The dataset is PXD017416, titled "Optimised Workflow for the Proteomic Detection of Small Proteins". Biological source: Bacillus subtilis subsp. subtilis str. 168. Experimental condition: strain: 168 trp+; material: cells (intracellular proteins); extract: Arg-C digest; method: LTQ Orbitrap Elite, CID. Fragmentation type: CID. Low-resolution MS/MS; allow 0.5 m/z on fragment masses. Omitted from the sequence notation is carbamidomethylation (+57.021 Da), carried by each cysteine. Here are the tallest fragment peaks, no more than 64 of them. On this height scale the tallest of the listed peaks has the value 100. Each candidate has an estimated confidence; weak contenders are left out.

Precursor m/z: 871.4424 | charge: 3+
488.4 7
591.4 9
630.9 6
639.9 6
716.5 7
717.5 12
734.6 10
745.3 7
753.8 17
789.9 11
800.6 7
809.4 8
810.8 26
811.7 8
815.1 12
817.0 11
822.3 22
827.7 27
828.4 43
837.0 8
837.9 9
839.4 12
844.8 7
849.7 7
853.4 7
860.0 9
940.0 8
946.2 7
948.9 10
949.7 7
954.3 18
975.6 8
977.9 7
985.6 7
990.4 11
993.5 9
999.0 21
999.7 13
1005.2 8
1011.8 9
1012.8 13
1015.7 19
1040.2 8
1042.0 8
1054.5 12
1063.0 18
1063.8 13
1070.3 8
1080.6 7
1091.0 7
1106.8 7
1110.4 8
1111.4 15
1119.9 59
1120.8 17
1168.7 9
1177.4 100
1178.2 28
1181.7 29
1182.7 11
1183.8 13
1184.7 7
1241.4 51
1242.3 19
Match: VFVNMFGRETPVELEFTQIDKL
Confidence: secure, 99%
Modifications: none; Formula: C120H186N28O35S; Calculated monoisotopic mass: 2611.3356 Da; Explained intensity: 47%; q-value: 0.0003; Protein match: Transcription termination/antitermination protein NusG (nusG, Q06795); Residues: 156-177; Organism: Bacillus subtilis; Residues the ladder does not order: V1-F2, V3-M5, F6-E9, V12-E13, E15-F16
Fragment annotation:
b20²⁺ 1177.4
b19²⁺ 1119.9
b21²⁺ 1241.4
b10 1181.7
b14²⁺ 810.8
b17²⁺ 999.0
b18²⁺ 1063.0
b13²⁺ 753.8
y20²⁺ 1183.8
y6 717.5
b10 M+1 1182.7
b16²⁺ 948.9
y8 993.5
b5 or b10²⁺ 591.4
y17²⁺ 1011.8
y8-H2O 975.6
y12²⁺ 716.5
y9 1106.8
b9 1080.6
y4 488.4
b11-H2O²⁺ 630.9
b11²⁺ 639.9